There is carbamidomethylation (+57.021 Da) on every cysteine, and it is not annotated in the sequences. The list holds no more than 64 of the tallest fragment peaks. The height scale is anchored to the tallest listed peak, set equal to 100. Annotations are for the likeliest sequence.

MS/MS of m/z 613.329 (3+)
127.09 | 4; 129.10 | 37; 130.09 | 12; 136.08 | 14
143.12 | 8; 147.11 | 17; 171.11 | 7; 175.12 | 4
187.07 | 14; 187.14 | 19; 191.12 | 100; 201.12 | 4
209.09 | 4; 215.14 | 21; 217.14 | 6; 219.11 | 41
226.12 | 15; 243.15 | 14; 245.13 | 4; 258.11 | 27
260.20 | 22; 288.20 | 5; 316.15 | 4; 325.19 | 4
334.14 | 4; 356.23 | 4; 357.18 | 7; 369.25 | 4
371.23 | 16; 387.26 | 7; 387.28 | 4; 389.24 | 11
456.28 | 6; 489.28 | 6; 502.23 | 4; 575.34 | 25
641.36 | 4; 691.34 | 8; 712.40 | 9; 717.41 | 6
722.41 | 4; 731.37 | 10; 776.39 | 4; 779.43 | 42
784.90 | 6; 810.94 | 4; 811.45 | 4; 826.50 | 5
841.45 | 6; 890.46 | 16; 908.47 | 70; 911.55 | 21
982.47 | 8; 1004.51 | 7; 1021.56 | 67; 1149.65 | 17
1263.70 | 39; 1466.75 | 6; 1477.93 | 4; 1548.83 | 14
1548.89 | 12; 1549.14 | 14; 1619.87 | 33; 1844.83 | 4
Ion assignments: a(2) = 191.12 | y(8) = 908.47 | y(9) = 1021.56 | y(7) = 779.43 | b(2) = 219.11 | y(11) = 1263.70 | y(1)-H2O = 129.10 | y(15) = 1619.87 | int. ADA = 258.11 | y(5) = 575.34 | y(2) = 260.20 | y(1) = 147.11 | y(10) = 1149.65 | y(8)-H2O = 890.46 | y(3)-H2O = 371.23 | y(14) = 1548.83 | int. NK = 243.15 | int. AD = 187.07 | y(1)-NH3 = 130.09 | y(3) = 389.24 | int. AV-CO = 143.12 | int. AV = 171.11 | int. ADAV = 357.18 | y(13)²⁺ = 717.41 | y(6) = 722.41 | int. SVE = 316.15 | int. NKI = 356.23 | int. FAD = 334.14
Peptide call: AFADAVNKIEGFSVELK (99%)
Modified residues: none
Chemical formula: C84H132N20O26
Calculated monoisotopic mass: 1836.9622 Da
Matched intensity: 71%
Cleavages seen: 13 of 16
Protein: Protein-export membrane protein SecF (secF, A0A0B7GZZ2)
Protein positions: 100-116
Observed mass: 1836.965 Da

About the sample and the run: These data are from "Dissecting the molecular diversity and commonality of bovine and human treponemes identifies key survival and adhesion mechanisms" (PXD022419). Sample details: organism: Treponema phagedenis; material: cell pellet. Proteolysis: trypsin. Instrument for these spectra: Q Exactive.